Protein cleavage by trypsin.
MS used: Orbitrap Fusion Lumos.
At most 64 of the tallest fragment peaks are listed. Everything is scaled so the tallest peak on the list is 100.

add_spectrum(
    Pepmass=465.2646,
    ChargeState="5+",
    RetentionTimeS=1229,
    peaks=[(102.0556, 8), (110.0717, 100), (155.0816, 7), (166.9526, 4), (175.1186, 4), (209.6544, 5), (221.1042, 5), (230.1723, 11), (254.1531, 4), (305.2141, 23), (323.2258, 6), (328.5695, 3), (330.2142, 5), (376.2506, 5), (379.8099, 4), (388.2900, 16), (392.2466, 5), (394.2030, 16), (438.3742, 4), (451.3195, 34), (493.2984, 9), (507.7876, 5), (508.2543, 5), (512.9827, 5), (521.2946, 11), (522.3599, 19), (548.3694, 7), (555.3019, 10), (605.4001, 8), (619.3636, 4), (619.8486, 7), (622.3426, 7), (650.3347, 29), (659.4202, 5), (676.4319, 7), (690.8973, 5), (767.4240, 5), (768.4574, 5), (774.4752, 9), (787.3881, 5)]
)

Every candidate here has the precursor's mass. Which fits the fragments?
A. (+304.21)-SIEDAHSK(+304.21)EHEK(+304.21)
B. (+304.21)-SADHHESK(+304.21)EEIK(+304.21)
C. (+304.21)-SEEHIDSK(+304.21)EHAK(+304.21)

(+304.21)-SEEHIDSK(+304.21)EHAK(+304.21), choice C. b and y ions matched to peaks: 2 for A, 2 for B and 12 for C.

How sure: 99%
Peak labels: 451.3195 (y(1)+); 522.3599 (y(2)+); 659.4202 (y(3)+); 330.2142 (y(3)++); 768.4574 (y(8)++); 392.2466 (b(1)+); 521.2946 (b(2)+); 650.3347 (b(3)+); 787.3881 (b(4)+); 394.2030 (b(4)++); 508.2543 (b(6)++); 555.3019 (b(9)+++); 493.2984 (a(2)+); 622.3426 (a(3)+); 102.0556 (imm E); 110.0717 (imm H); 305.2141 (intact tag)